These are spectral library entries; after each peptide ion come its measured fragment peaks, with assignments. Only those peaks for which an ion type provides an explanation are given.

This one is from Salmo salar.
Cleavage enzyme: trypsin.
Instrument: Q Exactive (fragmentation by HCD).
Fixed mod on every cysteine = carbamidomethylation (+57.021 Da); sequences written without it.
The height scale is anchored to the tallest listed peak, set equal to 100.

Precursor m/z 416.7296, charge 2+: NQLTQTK
101.071 <3> (imm. Q)
129.102 <100> (y1-H2O+)
130.086 <20> (y1-NH3+)
147.113 <27> (y1+)
226.083 <13> (b2-NH3+)
230.149 <9> (y2-H2O+)
243.108 <13> (b2+)
248.160 <12> (y2+)
359.192 <4> (y3-NH3+)
376.218 <4> (y3+)
477.268 <17> (y4+)
590.350 <12> (y5+)
Confidence: confident

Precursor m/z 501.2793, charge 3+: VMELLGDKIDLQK
101.071 <11> (imm. Q)
102.055 <4> (imm. E)
104.053 <28> (imm. M)
129.102 <62> (y1-H2O+)
130.086 <30> (y1-NH3+)
147.112 <42> (y1+)
203.121 <100> (a2+)
231.116 <19> (b2+)
257.159 <8> (y2-H2O+)
258.144 <15> (y2-NH3+)
275.171 <8> (y2+)
286.140 <5> (internal-LGD)
360.158 <5> (b3+)
374.173 <28> (internal-MEL)
388.254 <18> (y3+)
458.758 <10> (y8++)
503.282 <14> (y4+)
515.299 <19> (y9++)
571.841 <14> (y10++)
616.366 <9> (y5+)
627.357 <13> (y11-H2O++)
636.364 <15> (y11++)
701.883 <10> (y12++)
744.464 <8> (y6+)
859.481 <5> (y7+)
916.507 <31> (y8+)
1029.592 <13> (y9+)
Confidence: confident